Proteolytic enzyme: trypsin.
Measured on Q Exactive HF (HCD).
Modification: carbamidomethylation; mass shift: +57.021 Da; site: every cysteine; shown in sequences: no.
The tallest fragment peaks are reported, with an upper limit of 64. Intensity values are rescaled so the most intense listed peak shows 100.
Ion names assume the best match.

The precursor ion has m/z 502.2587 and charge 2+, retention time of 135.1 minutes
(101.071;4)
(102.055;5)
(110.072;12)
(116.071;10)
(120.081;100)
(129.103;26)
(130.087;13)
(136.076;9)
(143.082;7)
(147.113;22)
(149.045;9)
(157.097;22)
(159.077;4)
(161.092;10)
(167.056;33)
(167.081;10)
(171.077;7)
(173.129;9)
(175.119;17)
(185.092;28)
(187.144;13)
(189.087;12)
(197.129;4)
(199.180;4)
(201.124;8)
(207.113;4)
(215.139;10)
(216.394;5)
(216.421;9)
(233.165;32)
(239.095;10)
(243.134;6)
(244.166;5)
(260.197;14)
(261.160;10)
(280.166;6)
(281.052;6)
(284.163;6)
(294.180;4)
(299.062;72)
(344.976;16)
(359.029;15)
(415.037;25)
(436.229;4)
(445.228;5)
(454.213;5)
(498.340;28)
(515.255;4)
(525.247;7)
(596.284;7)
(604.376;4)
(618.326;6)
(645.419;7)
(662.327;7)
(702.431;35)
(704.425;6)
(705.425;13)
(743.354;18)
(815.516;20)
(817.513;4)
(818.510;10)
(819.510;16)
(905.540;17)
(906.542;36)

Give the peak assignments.
* 147.113 = y1 +K
* 294.180 = y2 +F
* 454.213 = y3 +C
* 525.247 = y4 +A
* 596.284 = y5 +A
* 743.354 = y6 +F
* 261.160 = b2 +FL
* 129.103 = y1-18
* 130.087 = y1-17
* 233.165 = a2
* 120.081 = immonium F

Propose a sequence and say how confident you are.
- FLFAACFK | 99%

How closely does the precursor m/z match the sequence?
Theoretical m/z = 502.2571, thus error = +3.1 ppm.

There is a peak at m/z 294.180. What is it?
That peak, m/z 294.180, is y2: the last 2 residues (FK), charge 1+.